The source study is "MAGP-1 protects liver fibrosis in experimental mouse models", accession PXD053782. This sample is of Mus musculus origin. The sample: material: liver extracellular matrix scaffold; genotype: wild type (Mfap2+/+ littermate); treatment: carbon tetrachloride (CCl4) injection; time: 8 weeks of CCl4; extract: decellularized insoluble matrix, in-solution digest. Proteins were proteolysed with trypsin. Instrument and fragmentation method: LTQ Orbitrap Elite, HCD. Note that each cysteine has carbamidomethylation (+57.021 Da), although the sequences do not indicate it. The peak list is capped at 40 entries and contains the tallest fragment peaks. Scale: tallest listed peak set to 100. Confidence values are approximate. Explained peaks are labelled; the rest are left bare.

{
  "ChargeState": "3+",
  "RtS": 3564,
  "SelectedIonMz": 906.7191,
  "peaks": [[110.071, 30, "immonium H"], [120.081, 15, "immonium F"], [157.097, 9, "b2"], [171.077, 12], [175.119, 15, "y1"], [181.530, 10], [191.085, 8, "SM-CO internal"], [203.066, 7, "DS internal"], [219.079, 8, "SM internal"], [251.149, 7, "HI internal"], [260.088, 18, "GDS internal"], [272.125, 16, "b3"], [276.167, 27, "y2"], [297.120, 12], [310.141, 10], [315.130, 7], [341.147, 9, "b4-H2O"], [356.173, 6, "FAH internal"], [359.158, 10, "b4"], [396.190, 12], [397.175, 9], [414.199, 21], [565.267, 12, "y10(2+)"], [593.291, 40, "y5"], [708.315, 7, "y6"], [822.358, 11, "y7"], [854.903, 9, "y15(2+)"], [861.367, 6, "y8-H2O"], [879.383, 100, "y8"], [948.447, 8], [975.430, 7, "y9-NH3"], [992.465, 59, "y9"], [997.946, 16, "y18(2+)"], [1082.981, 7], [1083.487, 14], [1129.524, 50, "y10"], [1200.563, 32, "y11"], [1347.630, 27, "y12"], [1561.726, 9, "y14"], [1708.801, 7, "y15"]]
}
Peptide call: VGDSMSM[Oxidation]GNDFDVFAHIGNDTSETR (confidence 70%) / VGDSM[Oxidation]SMGNDFDVFAHIGNDTSETR (confidence 30%)
Protein: Protein-glutamine gamma-glutamyltransferase 2 (Tgm2, P21981) | Location: 479-503 | Neutral mass: 2717.135 Da